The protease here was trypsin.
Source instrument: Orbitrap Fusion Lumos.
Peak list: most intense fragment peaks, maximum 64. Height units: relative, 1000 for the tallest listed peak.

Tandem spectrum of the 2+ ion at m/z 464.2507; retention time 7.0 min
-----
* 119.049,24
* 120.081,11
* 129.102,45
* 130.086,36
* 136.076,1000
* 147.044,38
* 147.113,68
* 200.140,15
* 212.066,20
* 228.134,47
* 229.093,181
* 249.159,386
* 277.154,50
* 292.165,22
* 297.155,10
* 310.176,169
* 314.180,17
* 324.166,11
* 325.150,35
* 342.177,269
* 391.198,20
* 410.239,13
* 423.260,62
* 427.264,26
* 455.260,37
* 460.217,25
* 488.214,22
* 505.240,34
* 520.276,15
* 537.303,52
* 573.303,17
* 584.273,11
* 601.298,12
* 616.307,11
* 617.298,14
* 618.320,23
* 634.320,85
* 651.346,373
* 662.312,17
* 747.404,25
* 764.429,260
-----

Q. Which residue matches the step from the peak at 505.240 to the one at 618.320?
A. The gap equals 113.080 and corresponds to leucine or isoleucine (L/I), which has a residue mass of 113.084.

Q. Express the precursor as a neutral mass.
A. 926.487 Da = 2 × (m/z − 1.00728).

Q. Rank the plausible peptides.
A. YLNNLYK
Conf.: near certain

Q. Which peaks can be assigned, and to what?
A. 129.102 y1-H2O, 130.086 y1-NH3, 136.076 imm(Y), 147.113 y1, 200.140 LN-CO internal, 228.134 LN internal, 229.093 NN internal, 249.159 a2, 277.154 b2, 292.165 y2-H2O, 310.176 y2, 342.177 LNN internal, 391.198 b3, 423.260 y3, 455.260 LNNL internal, 488.214 b4-NH3, 505.240 b4, 520.276 y4-NH3, 537.303 y4, 601.298 b5-NH3, 618.320 b5, 634.320 y5-NH3, 651.346 y5, 747.404 y6-NH3, 764.429 y6

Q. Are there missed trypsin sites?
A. None present.

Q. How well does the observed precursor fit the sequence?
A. From the calculated m/z, 464.2504, an error of +0.7 ppm follows.

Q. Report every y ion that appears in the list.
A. y1, y2, y3, y4, y5 and y6.